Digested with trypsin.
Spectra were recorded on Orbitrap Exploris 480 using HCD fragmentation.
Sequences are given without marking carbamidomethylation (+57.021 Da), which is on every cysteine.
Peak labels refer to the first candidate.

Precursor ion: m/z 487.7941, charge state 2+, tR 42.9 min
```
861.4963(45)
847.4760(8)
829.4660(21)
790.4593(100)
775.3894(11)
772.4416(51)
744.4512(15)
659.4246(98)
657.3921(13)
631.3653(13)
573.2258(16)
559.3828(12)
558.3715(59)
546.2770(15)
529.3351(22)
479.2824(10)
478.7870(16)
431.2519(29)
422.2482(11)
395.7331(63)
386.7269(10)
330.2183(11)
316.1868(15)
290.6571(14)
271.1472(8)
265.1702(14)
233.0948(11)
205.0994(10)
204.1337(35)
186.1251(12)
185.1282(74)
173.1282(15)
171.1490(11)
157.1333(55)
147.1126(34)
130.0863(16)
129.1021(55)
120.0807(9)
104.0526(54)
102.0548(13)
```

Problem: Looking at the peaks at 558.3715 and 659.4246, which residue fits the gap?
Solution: The two peaks differ by 101.0531; this matches threonine (T), residue mass 101.0477.

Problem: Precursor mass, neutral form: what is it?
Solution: M = (m/z − 1.00728) × 2 = 973.574 Da.

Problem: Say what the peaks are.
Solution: 104.05 imm(M) | 129.10 y1-18 | 130.09 y1-17 | 147.11 y1 | 157.13 a2 | 185.13 b2 | 205.10 int(MT-28) | 233.09 int(MT) | 386.73 y7-18^2 | 395.73 y7^2 | 422.25 y8-18^2 | 431.25 y8^2 | 478.79 precursor-18^2 | 479.28 precursor-17^2 | 558.37 y5 | 659.42 y6 | 772.44 y7-18 | 790.46 y7 | 861.50 y8

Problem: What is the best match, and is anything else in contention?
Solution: LAMTAAIRK (near certain, 99%)